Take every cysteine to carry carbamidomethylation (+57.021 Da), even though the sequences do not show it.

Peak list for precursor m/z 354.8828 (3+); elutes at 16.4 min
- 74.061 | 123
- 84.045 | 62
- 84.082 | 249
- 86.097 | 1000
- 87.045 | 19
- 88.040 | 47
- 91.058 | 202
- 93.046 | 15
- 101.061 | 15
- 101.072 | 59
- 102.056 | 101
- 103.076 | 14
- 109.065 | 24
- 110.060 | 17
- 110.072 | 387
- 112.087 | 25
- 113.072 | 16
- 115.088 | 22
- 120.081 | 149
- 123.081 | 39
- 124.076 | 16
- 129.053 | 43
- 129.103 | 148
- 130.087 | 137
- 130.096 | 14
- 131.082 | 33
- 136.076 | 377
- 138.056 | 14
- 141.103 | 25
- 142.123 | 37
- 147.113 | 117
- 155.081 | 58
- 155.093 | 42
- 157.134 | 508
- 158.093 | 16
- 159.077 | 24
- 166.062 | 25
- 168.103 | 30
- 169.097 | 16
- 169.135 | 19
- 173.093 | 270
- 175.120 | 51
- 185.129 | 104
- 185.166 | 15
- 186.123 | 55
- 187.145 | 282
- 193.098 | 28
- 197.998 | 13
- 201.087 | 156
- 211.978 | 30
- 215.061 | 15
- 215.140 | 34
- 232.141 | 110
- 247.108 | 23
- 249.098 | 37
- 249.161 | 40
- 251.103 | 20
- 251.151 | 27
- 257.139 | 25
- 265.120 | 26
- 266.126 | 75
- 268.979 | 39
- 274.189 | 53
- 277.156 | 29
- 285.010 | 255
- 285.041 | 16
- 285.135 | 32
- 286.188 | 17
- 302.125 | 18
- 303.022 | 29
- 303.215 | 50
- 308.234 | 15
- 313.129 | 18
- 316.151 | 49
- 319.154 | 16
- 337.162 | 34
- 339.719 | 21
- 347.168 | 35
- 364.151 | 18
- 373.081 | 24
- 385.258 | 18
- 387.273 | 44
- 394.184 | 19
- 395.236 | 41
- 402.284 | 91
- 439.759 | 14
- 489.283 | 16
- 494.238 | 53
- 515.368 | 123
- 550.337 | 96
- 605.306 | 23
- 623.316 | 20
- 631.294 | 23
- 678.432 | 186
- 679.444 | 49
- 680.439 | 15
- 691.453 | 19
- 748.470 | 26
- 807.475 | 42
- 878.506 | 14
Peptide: ALAEYLVRK
How sure: confident, 99%
Mods: none | Calculated monoisotopic mass: 1061.6233 Da | Mass error: +3.0 ppm | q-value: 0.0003 | Protein match: Lipoprotein (NITMOv2_1176, A0A0K2GAH5) | Protein positions: 92-100 | Species: Nitrospira moscoviensis | Order not fixed by the main ion series: A1-L2
Matched peaks: 74.061 = y1^2+ | 84.045 = imm E-H2O | 84.082 = imm K-NH3 | 86.097 = imm L/I | 102.056 = imm E | 112.087 = imm R-NH3 | 129.103 = y1-H2O | 130.087 = y1-NH3 | 136.076 = imm Y | 147.113 = y1 | 157.134 = a2 | 173.093 = int(AE-CO) | 185.129 = b2 | 201.087 = int(AE) | 249.161 = int(YL-CO) | 277.156 = int(YL) | 286.188 = y2-NH3 | 303.215 = y2 | 339.719 = y5^2+ | 364.151 = int(AEY) | 385.258 = y3-NH3 | 395.236 = y6-H2O^2+ | 402.284 = y3 | 439.759 = y7^2+ | 515.368 = y4 | 678.432 = y5 | 807.475 = y6 | 878.506 = y7

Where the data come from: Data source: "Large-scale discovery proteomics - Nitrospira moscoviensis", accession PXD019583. This sample is of Nitrospira moscoviensis origin. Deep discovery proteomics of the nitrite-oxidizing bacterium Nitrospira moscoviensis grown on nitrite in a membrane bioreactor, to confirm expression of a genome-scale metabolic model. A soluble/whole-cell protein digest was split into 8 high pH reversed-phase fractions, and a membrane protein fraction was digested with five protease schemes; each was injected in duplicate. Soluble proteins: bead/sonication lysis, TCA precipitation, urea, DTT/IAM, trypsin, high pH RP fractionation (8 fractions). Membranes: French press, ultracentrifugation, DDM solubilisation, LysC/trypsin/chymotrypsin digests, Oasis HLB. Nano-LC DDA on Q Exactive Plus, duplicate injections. Experimental condition: strain: M-1; genome: NZ_CP011801.1; material: cells; medium: NOB mineral salts medium with nitrite; setting: membrane bioreactor, steady state; extract: membrane protein fraction (DDM solubilised). Digestion: trypsin.